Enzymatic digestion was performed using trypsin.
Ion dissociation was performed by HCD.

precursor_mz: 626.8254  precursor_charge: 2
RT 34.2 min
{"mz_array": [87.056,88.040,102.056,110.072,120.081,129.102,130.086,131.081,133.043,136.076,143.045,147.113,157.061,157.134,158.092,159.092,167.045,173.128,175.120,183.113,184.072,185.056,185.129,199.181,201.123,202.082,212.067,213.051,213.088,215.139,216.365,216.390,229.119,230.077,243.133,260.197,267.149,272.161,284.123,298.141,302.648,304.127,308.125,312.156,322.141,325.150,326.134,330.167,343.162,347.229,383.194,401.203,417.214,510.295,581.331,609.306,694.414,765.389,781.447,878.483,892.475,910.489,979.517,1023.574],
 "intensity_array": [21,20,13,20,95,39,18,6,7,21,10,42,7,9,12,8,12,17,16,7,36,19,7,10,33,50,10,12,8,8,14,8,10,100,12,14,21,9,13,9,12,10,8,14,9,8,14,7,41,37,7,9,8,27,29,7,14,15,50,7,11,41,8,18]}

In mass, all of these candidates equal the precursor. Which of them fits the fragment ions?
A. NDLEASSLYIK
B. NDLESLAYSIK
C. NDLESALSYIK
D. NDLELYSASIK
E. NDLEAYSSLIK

(B)

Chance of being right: 99%
Annotated peaks:
147.113 y1
260.197 y2
347.229 y3
510.295 y4
581.331 y5
694.414 y6
781.447 y7
910.489 y8
1023.574 y9
230.077 b2
343.162 b3
129.102 y1-H2O
130.086 y1-NH3
892.475 y8-H2O
212.067 b2-H2O
213.051 b2-NH3
325.150 b3-H2O
326.134 b3-NH3
87.056 a1
202.082 a2
157.134 int. LA-CO
173.128 int. SL-CO
183.113 int. SL-H2O
185.129 int. LA
201.123 int. SL
215.139 int. LE-CO
229.119 int. DL
243.133 int. LE
272.161 int. SLA
304.127 int. AYS-H2O
312.156 int. LES-H2O
322.141 int. AYS
330.167 int. LES
401.203 int. ESLA
88.040 immonium D
102.056 immonium E
136.076 immonium Y